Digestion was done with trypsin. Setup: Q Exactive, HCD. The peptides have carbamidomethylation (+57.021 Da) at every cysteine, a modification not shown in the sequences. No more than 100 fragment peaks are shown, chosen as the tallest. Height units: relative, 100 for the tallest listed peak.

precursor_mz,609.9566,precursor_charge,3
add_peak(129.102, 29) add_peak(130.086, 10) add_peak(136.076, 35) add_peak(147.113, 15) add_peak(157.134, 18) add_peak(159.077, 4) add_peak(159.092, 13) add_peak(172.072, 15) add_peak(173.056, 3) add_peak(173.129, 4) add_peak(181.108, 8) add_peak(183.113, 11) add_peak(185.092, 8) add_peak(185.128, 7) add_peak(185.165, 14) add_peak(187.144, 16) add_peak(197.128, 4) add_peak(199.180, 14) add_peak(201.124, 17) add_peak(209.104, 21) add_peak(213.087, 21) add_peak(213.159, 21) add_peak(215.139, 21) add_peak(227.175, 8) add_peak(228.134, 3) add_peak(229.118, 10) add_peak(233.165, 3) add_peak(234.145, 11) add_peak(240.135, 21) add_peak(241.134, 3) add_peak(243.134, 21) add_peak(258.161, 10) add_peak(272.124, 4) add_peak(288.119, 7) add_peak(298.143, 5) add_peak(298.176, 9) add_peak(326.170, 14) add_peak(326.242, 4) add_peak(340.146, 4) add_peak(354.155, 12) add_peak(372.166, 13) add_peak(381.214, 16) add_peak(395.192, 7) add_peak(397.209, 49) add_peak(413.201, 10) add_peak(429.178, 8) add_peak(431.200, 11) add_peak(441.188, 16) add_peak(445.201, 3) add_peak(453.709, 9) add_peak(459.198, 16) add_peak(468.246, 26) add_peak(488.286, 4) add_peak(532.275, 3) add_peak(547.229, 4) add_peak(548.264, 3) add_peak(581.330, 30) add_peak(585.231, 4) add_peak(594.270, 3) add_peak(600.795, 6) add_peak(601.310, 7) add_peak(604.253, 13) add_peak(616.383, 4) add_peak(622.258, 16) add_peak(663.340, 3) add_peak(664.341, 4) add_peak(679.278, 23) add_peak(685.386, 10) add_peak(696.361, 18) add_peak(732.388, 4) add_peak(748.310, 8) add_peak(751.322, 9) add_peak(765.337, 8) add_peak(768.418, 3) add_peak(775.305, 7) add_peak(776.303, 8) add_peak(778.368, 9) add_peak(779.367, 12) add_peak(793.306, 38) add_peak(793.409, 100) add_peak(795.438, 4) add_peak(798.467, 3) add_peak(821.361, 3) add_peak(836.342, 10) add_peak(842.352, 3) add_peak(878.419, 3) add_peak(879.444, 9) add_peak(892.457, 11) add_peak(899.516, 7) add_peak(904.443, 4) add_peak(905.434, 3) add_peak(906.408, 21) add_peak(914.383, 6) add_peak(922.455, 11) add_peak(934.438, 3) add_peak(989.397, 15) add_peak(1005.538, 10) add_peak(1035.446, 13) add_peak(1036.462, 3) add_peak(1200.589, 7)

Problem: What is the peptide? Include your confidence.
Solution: HAYSYGNLEPDLSFSK (confident, 99%)

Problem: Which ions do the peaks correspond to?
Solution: 129.102 (y1-H2O), 130.086 (y1-NH3), 136.076 (imm. Y), 147.113 (y1), 172.072 (int(GN)), 173.129 (int(LS-CO)), 181.108 (a2), 183.113 (int(LS-H2O)), 185.092 (int(PD-CO)), 201.124 (int(LS)), 209.104 (b2), 213.087 (int(PD)), 215.139 (int(LE-CO)), 228.134 (int(NL)), 229.118 (int(DL)), 234.145 (y2), 243.134 (int(LE)), 326.170 (int(PDL)), 340.146 (b6++), 354.155 (b3-H2O), 372.166 (b3), 381.214 (y3), 397.209 (y7++), 413.201 (int(PDLS)), 441.188 (b4-H2O), 445.201 (b8-NH3++), 453.709 (b8++), 459.198 (b4), 468.246 (y4), 581.330 (y5), 594.270 (a5), 604.253 (b5-H2O), 622.258 (b5), 679.278 (b6), 696.361 (y6), 776.303 (b7-NH3), 793.409 (y7), 878.419 (a8), 904.443 (y8-H2O), 905.434 (y8-NH3), 906.408 (b8), 922.455 (y8), 1035.446 (b9)

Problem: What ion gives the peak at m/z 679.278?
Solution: The identity of the m/z 679.278 peak is b6: the first 6 residues (HAYSYG), charge 1+.